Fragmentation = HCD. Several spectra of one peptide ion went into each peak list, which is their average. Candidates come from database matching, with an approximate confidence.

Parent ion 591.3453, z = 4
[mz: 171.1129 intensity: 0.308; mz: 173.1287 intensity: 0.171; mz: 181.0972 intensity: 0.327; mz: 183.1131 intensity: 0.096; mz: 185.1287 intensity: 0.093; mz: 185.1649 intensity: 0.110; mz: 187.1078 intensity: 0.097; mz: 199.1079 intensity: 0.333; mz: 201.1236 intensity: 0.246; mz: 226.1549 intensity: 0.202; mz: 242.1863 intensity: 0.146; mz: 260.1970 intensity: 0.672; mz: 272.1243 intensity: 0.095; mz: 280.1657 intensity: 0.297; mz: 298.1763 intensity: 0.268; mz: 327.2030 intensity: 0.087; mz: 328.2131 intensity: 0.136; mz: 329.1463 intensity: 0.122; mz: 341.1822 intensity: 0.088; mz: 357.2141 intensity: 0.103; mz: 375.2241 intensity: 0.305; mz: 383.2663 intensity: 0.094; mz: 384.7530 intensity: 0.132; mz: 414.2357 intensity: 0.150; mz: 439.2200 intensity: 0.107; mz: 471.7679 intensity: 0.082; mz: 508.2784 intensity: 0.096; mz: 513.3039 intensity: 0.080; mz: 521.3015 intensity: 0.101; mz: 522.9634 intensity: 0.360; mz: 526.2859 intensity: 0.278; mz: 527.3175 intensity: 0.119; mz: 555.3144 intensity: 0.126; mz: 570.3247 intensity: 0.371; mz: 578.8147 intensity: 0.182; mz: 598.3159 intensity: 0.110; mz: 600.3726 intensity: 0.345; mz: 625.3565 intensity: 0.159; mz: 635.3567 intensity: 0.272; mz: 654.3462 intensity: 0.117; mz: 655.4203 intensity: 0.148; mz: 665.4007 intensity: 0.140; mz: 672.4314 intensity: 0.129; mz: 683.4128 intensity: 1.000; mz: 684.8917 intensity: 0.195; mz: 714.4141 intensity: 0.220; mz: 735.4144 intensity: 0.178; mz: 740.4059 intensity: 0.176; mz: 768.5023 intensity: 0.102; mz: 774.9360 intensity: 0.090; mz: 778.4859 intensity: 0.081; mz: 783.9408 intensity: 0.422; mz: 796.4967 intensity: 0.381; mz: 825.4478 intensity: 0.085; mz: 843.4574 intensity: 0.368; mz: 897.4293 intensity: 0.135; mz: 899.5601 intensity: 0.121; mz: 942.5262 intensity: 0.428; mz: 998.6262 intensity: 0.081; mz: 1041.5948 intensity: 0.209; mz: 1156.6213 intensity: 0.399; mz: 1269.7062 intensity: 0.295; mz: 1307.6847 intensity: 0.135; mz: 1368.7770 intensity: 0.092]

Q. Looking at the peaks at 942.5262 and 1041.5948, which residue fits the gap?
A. The spacing of 99.0686 matches valine (V), whose residue mass is 99.0684.

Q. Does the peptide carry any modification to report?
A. Yes, it has deamidation on N20.

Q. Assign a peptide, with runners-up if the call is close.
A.
1. LKDGVGLLPTVLDVVENPKN(deam)LK 0.99

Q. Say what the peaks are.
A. 171.1129 (internal GL), 173.1287 (internal TV-CO), 183.1131 (internal TV-H2O), 199.1079 (b(4)-NH3^2), 201.1236 (internal TV), 226.1549 (internal PK), 242.1863 (b(2)), 260.1970 (y(2)), 272.1243 (internal DGV), 280.1657 (internal PTV-H2O), 298.1763 (internal PTV), 327.2030 (internal GVGL), 329.1463 (internal DGVG), 341.1822 (internal PKN(deam)), 357.2141 (b(3)), 375.2241 (y(3)), 383.2663 (internal VGLL), 414.2357 (b(4)), 471.7679 (y(8)^2), 513.3039 (b(5)), 521.3015 (y(9)^2), 522.9634 (y(14)^3), 526.2859 (internal PTVLD), 570.3247 (b(6)), 578.8147 (y(10)^2), 600.3726 (y(5)), 625.3565 (internal PTVLDV), 635.3567 (y(11)^2), 655.4203 (a(7)), 665.4007 (b(7)-H2O), 683.4128 (b(7)), 684.8917 (y(12)^2), 714.4141 (y(6)), 735.4144 (y(13)^2), 768.5023 (a(8)), 774.9360 (y(14)-H2O^2), 778.4859 (b(8)-H2O), 783.9408 (y(14)^2), 796.4967 (b(8)), 825.4478 (y(7)-H2O), 843.4574 (y(7)), 942.5262 (y(8)), 1041.5948 (y(9)), 1156.6213 (y(10)), 1269.7062 (y(11)), 1368.7770 (y(12))